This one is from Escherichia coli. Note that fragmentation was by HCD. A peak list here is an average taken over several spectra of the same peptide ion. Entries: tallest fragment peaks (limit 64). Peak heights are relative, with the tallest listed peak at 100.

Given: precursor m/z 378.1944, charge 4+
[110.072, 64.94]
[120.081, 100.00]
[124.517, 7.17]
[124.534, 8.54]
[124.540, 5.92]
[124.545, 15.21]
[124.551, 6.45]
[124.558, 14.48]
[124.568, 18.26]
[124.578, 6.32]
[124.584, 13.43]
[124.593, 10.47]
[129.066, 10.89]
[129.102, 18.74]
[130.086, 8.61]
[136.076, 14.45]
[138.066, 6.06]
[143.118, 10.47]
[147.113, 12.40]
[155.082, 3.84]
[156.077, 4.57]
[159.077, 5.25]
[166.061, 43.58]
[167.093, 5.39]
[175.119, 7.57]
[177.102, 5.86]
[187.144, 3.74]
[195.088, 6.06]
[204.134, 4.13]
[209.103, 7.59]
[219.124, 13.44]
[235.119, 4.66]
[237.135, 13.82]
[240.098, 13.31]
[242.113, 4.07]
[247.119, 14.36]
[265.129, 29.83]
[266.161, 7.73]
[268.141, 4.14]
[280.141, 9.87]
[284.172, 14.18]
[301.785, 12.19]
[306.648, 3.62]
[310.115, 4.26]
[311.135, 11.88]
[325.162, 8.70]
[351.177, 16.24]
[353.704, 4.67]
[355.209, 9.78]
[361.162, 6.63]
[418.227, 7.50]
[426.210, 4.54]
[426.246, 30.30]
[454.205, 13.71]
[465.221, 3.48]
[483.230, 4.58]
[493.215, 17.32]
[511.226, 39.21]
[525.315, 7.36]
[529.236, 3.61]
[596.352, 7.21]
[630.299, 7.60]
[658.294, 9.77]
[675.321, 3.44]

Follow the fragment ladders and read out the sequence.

The precursor appears at m/z 378.1944 with charge 4+; its neutral mass is 1508.748 Da.

y series, read from the C-terminus, starting from water plus a proton (19.018):
y1 147.113: +128.095 = K
y2 284.172: +137.059 = H
y3 355.209: +71.037 = A
y4 426.246: +71.037 = A
y5 525.315: +99.069 = V
y6 596.352: +71.037 = A
End of the y ladder to MH+: 913.40 = a gap that this step does not resolve

Here is the b series, read from the N-terminus and starting from a proton (1.007):
b 268.141: +267.134 = a gap that this step does not resolve
b 325.162: +57.021 = G
b 454.205: +129.043 = E
b 511.226: +57.021 = G
b 658.294: +147.068 = F

Given the precursor mass, the b ion at 658.294 and the y ion at 596.352 break bonds that are 256.12 apart: a mass that would fit Q + Q

Together the steps give <267.134>GEGF<256.12>AVAAHK, with each open stretch written as its mass.

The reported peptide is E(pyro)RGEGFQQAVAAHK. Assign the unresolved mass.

E(pyro)R accounts for the 267.134 gap (calc. 267.133).
QQ accounts for the 256.12 gap (calc. 256.117).
Peptide mass: 1508.748 Da (calculated).

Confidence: 0.99
Peak annotations:
y1+ +K 147.113
y2+ +H 284.172
y3+ +A 355.209
y4+ +A 426.246
y5+ +V 525.315
y6+ +A 596.352
b2+ +E(pyro)R 268.141
b3+ +G 325.162
b4+ +E 454.205
b5+ +G 511.226
b6+ +F 658.294
y1-H2O+ 129.102
y1-NH3+ 130.086
y2-H2O+ 266.161
y8-NH3++ 418.227
a4+ 426.210
a5+ 483.230
a6+ 630.299
AH internal 209.103
AAH internal 280.141
imm(H) 110.072
imm(F) 120.081